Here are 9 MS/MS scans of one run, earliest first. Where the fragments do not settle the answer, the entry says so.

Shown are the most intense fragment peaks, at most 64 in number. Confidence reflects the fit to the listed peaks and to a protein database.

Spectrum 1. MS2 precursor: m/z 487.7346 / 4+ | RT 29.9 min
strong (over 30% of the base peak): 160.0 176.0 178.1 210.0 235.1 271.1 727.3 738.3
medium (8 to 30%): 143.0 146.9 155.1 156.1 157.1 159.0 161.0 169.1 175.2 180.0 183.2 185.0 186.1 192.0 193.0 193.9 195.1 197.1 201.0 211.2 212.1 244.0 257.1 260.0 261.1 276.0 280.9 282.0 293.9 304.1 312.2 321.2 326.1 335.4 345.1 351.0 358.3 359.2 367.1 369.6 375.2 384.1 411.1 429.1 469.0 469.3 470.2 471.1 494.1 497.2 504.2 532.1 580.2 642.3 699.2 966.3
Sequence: RGGPETEASPLDPHAEER
Est. probability: 99%
Other candidates: none found
Mass error: +0.5 ppm
Peak annotations: 738.3 = y6; 727.3 = b7; 271.1 = b3; 497.2 = b5; 504.2 = y4; 157.1 = y1-H2O; 175.2 = y1; 197.1 = b2-NH3; 369.6 = y6++; 532.1 = y9++; 304.1 = y2; 966.3 = y8; 321.2 = y5++

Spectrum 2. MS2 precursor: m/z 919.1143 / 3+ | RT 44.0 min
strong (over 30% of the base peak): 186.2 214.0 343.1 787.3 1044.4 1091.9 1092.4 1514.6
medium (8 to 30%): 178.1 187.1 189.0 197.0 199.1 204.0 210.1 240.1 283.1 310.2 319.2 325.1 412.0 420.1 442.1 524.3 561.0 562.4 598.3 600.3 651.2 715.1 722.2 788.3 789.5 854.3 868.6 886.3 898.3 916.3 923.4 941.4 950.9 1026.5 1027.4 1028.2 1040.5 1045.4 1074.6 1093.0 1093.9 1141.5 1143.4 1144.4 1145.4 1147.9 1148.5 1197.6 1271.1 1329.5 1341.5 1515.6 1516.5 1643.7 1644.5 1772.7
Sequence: NVEVEPGQEKEGGASVVQEPELEGSR selected as M+2
Est. probability: 99%
Other candidates: none found
Peak annotations: 787.3 = y7; 186.2 = a2; 1044.4 = y9; 343.1 = b3; 1091.9 = y21++; 214.0 = b2; 1514.6 = y15; 788.3 = y7 iso1; 916.3 = y8; 1144.4 = b22-H2O++; 1027.4 = y9-NH3; 561.0 = y5; 1143.4 = y10; 1045.4 = y9 iso1; 1329.5 = y12; 442.1 = b4; 1026.5 = y9-H2O; 651.2 = b6-NH3; 1028.2 = y9-NH3 iso1; 886.3 = y17++; 950.9 = y18++; 898.3 = y8-H2O; 1643.7 = y16; 197.0 = b2-NH3; 1271.1 = y24++; 1515.6 = y15 iso1

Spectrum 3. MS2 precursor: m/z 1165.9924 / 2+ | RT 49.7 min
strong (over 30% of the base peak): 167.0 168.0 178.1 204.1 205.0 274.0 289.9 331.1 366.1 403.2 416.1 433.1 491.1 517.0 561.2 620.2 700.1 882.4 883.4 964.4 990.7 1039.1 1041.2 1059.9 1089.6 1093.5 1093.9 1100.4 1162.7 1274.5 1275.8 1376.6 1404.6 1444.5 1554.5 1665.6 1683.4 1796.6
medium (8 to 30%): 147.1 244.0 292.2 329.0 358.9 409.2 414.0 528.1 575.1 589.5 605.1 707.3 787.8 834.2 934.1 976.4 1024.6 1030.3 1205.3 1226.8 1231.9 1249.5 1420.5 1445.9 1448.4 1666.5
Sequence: GFSDGAIEC[Carbamidomethyl]ETAENTEEC[Carbamidomethyl]IAK
Est. probability: 99%
Other candidates: none found
Mass error: +1.0 ppm
Peak annotations: 274.0 = b3-H2O; 620.2 = y5; 964.4 = y8; 517.0 = b6-H2O; 331.1 = y3; 1796.6 = y15; 1683.4 = y14; 1093.5 = y9; 491.1 = y4; 1554.5 = y13; 147.1 = y1; 934.1 = y16++; 292.2 = b3

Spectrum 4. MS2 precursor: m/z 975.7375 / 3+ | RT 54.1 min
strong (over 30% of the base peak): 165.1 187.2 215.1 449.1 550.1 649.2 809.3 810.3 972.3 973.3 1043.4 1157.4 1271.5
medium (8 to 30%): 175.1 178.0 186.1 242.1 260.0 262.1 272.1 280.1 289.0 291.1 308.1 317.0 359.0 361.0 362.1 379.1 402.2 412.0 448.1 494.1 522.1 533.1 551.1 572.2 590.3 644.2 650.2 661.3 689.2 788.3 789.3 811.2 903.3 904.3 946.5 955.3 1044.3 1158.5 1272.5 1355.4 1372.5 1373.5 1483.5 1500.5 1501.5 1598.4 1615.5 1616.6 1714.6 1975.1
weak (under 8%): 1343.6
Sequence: DVFC[Carbamidomethyl]PGSSTC[Carbamidomethyl]VVDQTNNAYC[Carbamidomethyl]VTC[Carbamidomethyl]NR selected as M+1
Est. probability: 35%
Other candidates: DVFC[Carbamidomethyl]PGSSTC[Carbamidomethyl]VVDQTNN[Deamidated]AYC[Carbamidomethyl]VTC[Carbamidomethyl]NR (20%); DVFC[Carbamidomethyl]PGSSTC[Carbamidomethyl]VVDQTN[Deamidated]NAYC[Carbamidomethyl]VTC[Carbamidomethyl]NR (15%); DVFC[Carbamidomethyl]PGSSTC[Carbamidomethyl]VVDQ[Deamidated]TNNAYC[Carbamidomethyl]VTC[Carbamidomethyl]NR (10%)
Peak annotations (first sequence): 972.3 = y7; 809.3 = y6; 550.1 = y4; 187.2 = a2; 215.1 = b2; 1043.4 = y8; 649.2 = y5; 1271.5 = y10; 449.1 = y3; 810.3 = y6 iso1; 973.3 = y7 iso1; 1157.4 = y9; 1372.5 = y11; 1615.5 = y13; 362.1 = b3; 1272.5 = y10 iso1; 175.1 = y1; 551.1 = y4 iso1; 1158.5 = y9 iso1; 1044.3 = y8 iso1; 1500.5 = y12; 1714.6 = y14; 650.2 = y5 iso1; 1373.5 = y11 iso1; 289.0 = y2; 1355.4 = y23++ or y11-NH3; 1501.5 = y12 iso1; 522.1 = b4; 1616.6 = y13 iso1; 272.1 = y2-NH3; 955.3 = y7-NH3; 1483.5 = y12-NH3; 533.1 = y4-NH3

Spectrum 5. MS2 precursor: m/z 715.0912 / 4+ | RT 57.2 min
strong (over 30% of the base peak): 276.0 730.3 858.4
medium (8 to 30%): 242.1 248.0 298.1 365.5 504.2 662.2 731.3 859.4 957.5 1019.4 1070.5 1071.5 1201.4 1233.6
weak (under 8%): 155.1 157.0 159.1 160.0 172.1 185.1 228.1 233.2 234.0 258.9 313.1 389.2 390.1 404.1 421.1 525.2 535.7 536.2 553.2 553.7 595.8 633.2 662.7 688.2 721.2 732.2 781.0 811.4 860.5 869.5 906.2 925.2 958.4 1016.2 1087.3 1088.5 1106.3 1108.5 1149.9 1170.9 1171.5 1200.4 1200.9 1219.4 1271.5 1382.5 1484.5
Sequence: DC[Carbamidomethyl]LQALED[Dehydrated]GHDTSSIYLVKPENTNR
Est. probability: 35%
Other candidates: DC[Carbamidomethyl]LQALEDGHD[Dehydrated]TSSIYLVKPENTNR (35%); DC[Carbamidomethyl]LQALE[Dehydrated]DGHDTSSIYLVKPENTNR (10%)
The site of the modification is ambiguous.
Peak annotations (first sequence): 730.3 = y6; 858.4 = y7; 276.0 = b2; 731.3 = y6 iso1; 957.5 = y8; 1233.6 = y10; 1070.5 = y9; 859.4 = y7 iso1; 1071.5 = y9 iso1; 504.2 = y4; 248.0 = a2; 365.5 = y6++; 389.2 = b3; 1219.4 = b11-NH3; 958.4 = y8 iso1; 633.2 = y5; 811.4 = y14++; 157.0 = y1-H2O

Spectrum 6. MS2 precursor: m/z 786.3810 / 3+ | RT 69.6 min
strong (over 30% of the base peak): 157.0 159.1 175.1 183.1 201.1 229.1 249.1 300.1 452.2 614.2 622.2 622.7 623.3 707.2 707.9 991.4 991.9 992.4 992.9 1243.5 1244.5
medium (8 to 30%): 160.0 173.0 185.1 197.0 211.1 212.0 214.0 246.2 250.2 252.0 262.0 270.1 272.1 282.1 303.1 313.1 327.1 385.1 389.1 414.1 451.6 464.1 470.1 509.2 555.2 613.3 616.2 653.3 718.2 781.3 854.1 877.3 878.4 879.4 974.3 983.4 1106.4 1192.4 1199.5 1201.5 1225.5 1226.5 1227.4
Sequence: YFGYAGAFKC[Carbamidomethyl]LAEGSGDVAFVK
Est. probability: 70%
Other candidates: none found
Peak annotations: 879.4 = y9; 983.4 = b19++; 878.4 = y17++; 877.3 = b8; 464.1 = y4; 246.2 = y2; 1106.4 = b21++

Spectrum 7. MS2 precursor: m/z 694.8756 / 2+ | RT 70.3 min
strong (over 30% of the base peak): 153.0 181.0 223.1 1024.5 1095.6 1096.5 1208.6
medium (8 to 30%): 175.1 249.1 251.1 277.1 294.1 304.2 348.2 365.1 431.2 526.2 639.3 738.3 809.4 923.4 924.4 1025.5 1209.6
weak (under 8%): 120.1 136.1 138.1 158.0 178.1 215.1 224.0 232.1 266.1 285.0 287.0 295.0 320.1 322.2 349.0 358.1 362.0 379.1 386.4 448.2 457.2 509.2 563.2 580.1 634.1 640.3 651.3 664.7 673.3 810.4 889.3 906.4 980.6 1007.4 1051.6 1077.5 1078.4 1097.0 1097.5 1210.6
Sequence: [Carbamyl]-HIATNAVLFFGR
Est. probability: 85%
Other candidates: none found
Mass error: +0.4 ppm
Peak annotations: 1095.6 = y10; 181.0 = b1; 1024.5 = y9; 1096.5 = y10 iso1; 1208.6 = y11; 153.0 = a1; 923.4 = y8; 294.1 = b2; 1025.5 = y9 iso1; 1209.6 = y11 iso1; 639.3 = y5; 738.3 = y6; 809.4 = y7; 277.1 = b2-NH3; 924.4 = y8 iso1; 365.1 = b3; 175.1 = y1; 526.2 = y4; 348.2 = b3-NH3; 1077.5 = y10-H2O; 379.1 = y3; 810.4 = y7 iso1; 640.3 = y5 iso1; 509.2 = y4-NH3; 1007.4 = y9-NH3; 158.0 = y1-NH3; 232.1 = y2; 362.0 = y3-NH3; 266.1 = a2; 120.1 = Imm-F; 634.1 = b6-NH3; 563.2 = b5-NH3; 906.4 = y8-NH3; 215.1 = y2-NH3; 448.2 = b4-H2O; 651.3 = b6; 580.1 = b5

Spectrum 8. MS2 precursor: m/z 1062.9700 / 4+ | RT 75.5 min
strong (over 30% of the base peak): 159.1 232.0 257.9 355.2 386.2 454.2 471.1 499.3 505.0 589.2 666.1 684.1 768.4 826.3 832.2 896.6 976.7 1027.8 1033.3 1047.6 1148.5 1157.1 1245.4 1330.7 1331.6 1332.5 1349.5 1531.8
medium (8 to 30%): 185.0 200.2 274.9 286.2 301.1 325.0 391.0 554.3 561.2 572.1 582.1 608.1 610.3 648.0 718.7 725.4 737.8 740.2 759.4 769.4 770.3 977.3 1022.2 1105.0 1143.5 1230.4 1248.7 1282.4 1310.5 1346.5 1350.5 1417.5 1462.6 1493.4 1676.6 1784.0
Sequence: [Carbamyl]-DVWKPVPC[Carbamidomethyl]QIC[Carbamidomethyl]VC[Carbamidomethyl]DNGNVLC[Carbamidomethyl]DDVIC[Carbamidomethyl]DELKDC[Carbamidomethyl]PNAK
Est. probability: 40%
Other candidates: none found
Peak annotations: 768.4 = b6; 1033.3 = y17++; 589.2 = y5; 832.2 = y7; 159.1 = Imm-W; 1349.5 = y11; 896.6 = y15++; 257.9 = b2; 1462.6 = y12; 554.3 = b4-H2O; 200.2 = y2-H2O; 769.4 = b6 iso1; 1350.5 = y11 iso1; 1282.4 = y22++; 572.1 = b4 or y5-NH3; 1676.6 = y14; 1248.7 = b10-H2O

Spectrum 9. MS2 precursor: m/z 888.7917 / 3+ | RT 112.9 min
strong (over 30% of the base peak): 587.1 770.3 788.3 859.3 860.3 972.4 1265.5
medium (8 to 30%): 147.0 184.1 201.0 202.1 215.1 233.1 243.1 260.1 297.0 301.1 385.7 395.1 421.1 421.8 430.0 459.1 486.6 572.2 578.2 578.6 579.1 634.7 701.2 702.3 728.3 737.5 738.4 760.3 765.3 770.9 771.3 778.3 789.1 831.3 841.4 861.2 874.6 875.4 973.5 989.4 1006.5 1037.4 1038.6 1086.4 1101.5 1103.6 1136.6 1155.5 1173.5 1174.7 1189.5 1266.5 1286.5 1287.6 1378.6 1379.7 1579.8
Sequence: M[Oxidation]LTD[Dehydrated]LESAINSLIEVYHNYSLLK
Est. probability: 60%
Other candidates: M[Oxidation]LT[Dehydrated]DLESAINSLIEVYHNYSLLK (10%); M[Oxidation]LTDLES[Dehydrated]AINSLIEVYHNYSLLK (10%)
The site of the modification is ambiguous.
Peak annotations (first sequence): 859.3 = b8; 860.3 = b8 iso1; 972.4 = b9; 770.3 = b7-H2O; 788.3 = b7; 1265.5 = y10; 587.1 = b11++; 701.2 = b6; 1037.4 = y8; 578.2 = b11-H2O++; 1173.5 = b11; 572.2 = b5; 973.5 = b9 iso1; 1155.5 = b11-H2O; 1086.4 = b10; 1266.5 = y10 iso1; 243.1 = y2-NH3 or b2-H2O; 1136.6 = y9; 760.3 = a7; 1174.7 = b11 iso1; 765.3 = b14++; 737.5 = y6 or y12-H2O++; 147.0 = y1; 1379.7 = y11 iso1; 1378.6 = y11; 260.1 = y2; 831.3 = a8; 634.7 = b12-H2O++; 459.1 = b4; 789.1 = b7 iso1; 1286.5 = b12; 702.3 = b6 iso1; 841.4 = b8-H2O; 1038.6 = y8 iso1; 233.1 = a2

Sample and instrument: Enzymatic digestion was performed using trypsin. The technique used to fragment the peptides was HCD. The fragment scans are low resolution (about ±0.5 m/z).